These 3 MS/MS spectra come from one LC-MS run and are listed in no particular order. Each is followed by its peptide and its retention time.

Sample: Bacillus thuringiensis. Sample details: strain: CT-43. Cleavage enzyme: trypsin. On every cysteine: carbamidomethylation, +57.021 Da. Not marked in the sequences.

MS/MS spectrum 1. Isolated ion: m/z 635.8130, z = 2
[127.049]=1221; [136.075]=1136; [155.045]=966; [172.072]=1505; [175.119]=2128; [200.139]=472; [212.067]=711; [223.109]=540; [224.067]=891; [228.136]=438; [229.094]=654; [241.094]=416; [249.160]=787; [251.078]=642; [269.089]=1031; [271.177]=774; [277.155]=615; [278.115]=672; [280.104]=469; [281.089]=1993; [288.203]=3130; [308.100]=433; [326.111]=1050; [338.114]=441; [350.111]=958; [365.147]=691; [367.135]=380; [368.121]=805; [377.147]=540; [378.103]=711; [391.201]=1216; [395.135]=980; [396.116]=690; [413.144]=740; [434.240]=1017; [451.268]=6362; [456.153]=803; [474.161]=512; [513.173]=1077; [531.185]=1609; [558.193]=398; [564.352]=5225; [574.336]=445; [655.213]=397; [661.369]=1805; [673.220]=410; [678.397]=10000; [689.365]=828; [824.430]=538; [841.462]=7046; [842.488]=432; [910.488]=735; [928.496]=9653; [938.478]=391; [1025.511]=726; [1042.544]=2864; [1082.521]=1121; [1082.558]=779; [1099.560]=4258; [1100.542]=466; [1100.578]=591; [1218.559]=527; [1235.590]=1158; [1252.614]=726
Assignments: y1 +R (175.119), y2 +L (288.203), y3 +Y (451.268), y4 +L (564.352), y5 +N (678.397), y6 +Y (841.462), y7 +S (928.496), y8 +N (1042.544), y9 +G (1099.560), b2 +GN (172.072), b3 +G (229.094), y2-NH3 (271.177), y3-NH3 (434.240), y5-NH3 (661.369), y6-NH3 (824.430), y7-H2O (910.488), y8-NH3 (1025.511), y9-NH3 (1082.521), b2-NH3 (155.045), b3-NH3 (212.067), b4-NH3 (326.111), b5-NH3 (413.144), internal-NL-CO (200.139), internal-NL (228.136), internal-LY-CO (249.160), internal-LY (277.155), internal-YN (278.115), internal-NSY (365.147), internal-YNL (391.201), immonium Y (136.075)
Call: GNGNSYNLYLR
Estimated probability: 0.99
Eluted at 23.9 min

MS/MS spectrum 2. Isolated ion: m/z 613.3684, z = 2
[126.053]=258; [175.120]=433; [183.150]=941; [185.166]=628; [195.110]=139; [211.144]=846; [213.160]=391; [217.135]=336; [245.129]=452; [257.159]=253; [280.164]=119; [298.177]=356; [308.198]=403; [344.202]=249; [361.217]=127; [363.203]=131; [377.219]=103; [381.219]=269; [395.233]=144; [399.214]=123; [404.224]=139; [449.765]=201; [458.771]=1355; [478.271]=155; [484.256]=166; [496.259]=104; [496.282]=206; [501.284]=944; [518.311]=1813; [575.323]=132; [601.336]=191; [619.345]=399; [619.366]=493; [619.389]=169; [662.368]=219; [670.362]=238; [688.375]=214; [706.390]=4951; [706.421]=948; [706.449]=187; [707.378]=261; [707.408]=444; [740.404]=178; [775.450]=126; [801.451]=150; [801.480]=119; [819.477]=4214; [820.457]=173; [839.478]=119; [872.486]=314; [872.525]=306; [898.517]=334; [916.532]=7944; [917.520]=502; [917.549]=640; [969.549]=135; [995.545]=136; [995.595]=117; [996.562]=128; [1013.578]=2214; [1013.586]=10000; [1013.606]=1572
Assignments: y1 +R (175.120), y4 +PFV (518.311), y5 +T (619.366), y6 +S (706.390), y7 +L (819.477), y8 +P (916.532), y8^2+ (458.771), y9 +P (1013.578), b2 +VL (213.160), y2-NH3 (257.159), y3-NH3 (404.224), y4-NH3 (501.284), y5-H2O (601.336), y6-H2O (688.375), y7-H2O (801.451), y8-H2O (898.517), y8-H2O^2+ (449.765), y9-NH3 (996.562), a2 (185.166), internal-LP-CO (183.150), internal-LP (211.144), internal-PF-CO (217.135), internal-PF (245.129), internal-PLS (298.177), internal-LPP (308.198), internal-PPLS (395.233), internal-PPLST (496.282)
Call: VLPPLSTPFVR
Estimated probability: 0.99
Eluted at 33.3 min

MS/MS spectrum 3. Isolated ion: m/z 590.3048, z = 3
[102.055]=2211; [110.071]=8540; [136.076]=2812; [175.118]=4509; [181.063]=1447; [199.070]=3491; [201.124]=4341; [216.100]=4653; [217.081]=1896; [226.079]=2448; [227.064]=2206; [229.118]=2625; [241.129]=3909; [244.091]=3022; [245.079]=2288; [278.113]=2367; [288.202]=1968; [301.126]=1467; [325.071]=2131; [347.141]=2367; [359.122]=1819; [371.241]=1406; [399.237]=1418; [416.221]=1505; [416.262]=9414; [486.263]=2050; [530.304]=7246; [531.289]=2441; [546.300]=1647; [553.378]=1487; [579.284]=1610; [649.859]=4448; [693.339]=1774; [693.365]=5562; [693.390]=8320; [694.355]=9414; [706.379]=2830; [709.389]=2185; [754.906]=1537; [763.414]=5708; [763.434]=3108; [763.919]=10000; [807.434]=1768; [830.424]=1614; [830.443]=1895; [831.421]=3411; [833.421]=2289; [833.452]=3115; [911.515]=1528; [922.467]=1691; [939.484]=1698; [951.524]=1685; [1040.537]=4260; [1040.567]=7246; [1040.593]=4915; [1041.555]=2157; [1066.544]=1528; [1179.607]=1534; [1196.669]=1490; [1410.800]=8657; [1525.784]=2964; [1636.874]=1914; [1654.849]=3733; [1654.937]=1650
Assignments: y1 +R (175.118), y2 +I (288.202), y3 +Q (416.262), y4 +N (530.304), y5 +Y (693.365), y6 +H (830.424), y8 +PL (1040.567), y9 +R (1196.669), y11 +LT (1410.800), y12^2+ +D (763.414), y13 +E (1654.849), b2 +NE (244.091), b3 +D (359.122), b8 (939.484), y3-NH3 (399.237), y12-NH3^2+ (754.906), y13-H2O (1636.874), b2-H2O (226.079), b2-NH3 (227.064), b8-NH3 (922.467), a2 (216.100), internal-DL-CO (201.124), internal-DL (229.118), internal-YN (278.113), internal-HY (301.126), internal-LTR (371.241), internal-DLTR (486.263), immonium E (102.055), immonium H (110.071), immonium Y (136.076), y12^2+ isotope (763.919)
Call: NEDLTRPLHYNQIR
Estimated probability: 0.99
Eluted at 22.9 min